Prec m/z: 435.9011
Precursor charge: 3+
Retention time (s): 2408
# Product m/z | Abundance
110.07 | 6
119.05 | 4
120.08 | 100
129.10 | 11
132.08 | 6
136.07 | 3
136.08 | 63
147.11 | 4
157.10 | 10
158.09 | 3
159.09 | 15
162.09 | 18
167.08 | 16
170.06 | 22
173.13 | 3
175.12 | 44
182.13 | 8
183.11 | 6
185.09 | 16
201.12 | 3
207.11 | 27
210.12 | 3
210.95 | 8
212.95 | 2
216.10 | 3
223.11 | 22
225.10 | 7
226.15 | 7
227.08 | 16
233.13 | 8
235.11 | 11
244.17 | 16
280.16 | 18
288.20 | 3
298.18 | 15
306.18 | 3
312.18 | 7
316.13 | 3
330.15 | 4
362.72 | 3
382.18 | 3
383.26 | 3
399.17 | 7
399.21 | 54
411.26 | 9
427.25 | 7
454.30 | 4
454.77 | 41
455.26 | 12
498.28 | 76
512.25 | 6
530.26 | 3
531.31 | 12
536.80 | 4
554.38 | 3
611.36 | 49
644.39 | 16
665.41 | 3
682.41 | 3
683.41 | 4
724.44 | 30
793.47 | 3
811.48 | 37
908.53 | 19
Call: FSYPSLLVSHR, probability 99%
Modified residues: none | Molecular formula: C61H92N16O16 | Precursor mass error: -4.8 ppm | Source protein: Zinc finger protein 689 (ZNF689, Q96CS4) | Species: Homo sapiens | Residues whose order the peaks leave open: F1-S2
Labelled peaks: y1 +R 175.12, y2 +H 312.18, y3 +S 399.21, y4 +V 498.28, y5 +L 611.36, y5++ 306.18, y6 +L 724.44, y6++ 362.72, y7 +S 811.48, y8 +P 908.53, y8++ 454.77, b2 +FS 235.11, y1-NH3 158.09, y3-NH3 382.18, y7-H2O 793.47, a2 207.11, int PS-CO 157.10, int PS-H2O 167.08, int SL-CO 173.13, int SL-H2O 183.11, int PS 185.09, int SL 201.12, int SH 225.10, int PSL-H2O 280.16, int PSL 298.18, int PSLL 411.26, immonium H 110.07, immonium F 120.08, immonium Y 136.08

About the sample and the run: Organism(s): Homo sapiens. Peptides were produced with trypsin as the protease. Dissociation method: HCD.